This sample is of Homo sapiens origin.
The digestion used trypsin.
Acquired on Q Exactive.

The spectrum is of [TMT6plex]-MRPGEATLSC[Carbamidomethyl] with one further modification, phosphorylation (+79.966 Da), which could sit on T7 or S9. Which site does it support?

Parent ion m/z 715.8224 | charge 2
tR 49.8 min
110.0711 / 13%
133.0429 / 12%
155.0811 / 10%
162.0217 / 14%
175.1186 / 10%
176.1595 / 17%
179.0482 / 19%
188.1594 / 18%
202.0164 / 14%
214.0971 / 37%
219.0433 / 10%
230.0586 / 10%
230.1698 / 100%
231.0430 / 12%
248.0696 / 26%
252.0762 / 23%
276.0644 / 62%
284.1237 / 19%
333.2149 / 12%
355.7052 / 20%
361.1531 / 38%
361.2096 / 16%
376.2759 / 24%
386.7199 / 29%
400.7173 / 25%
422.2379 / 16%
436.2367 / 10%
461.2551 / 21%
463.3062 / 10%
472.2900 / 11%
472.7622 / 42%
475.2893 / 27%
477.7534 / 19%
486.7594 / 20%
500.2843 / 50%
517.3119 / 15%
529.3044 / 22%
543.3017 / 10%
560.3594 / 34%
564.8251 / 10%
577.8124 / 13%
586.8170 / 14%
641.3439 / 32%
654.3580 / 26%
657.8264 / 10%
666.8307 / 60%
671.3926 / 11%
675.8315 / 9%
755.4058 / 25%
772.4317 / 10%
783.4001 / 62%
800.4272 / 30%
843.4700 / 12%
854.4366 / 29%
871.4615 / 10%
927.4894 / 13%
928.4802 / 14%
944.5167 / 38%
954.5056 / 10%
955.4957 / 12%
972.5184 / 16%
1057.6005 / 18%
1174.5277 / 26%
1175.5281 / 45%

Assigned site S9: [TMT6plex]-MRPGEATLS[Phospho]C[Carbamidomethyl]. What is seen for b7^2 at 486.7594, b8^2 at 543.3017 and b7 at 972.5184 fits S9 and does not fit T7.

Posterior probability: 99%
Assignments:
  179.0482 y1
  361.2096 b1
  517.3119 b2
  671.3926 b4
  800.4272 b5
  400.7173 b5^2
  871.4615 b6
  436.2367 b6^2
  972.5184 b7
  486.7594 b7^2
  543.3017 b8^2
  248.0696 y2-H3PO4
  361.1531 y3-H3PO4
  500.2843 b2-NH3
  654.3580 b4-NH3
  783.4001 b5-NH3
  854.4366 b6-NH3
  954.5056 b7-H2O
  955.4957 b7-NH3
  477.7534 b7-H2O^2
  577.8124 b9-H3PO4^2
  333.2149 a1
  772.4317 a5
  843.4700 a6
  944.5167 a7
  666.8307 precursor-H3PO4^2
  284.1237 int PGE
  133.0429 imm C(cam)
  230.1698 cleaved tag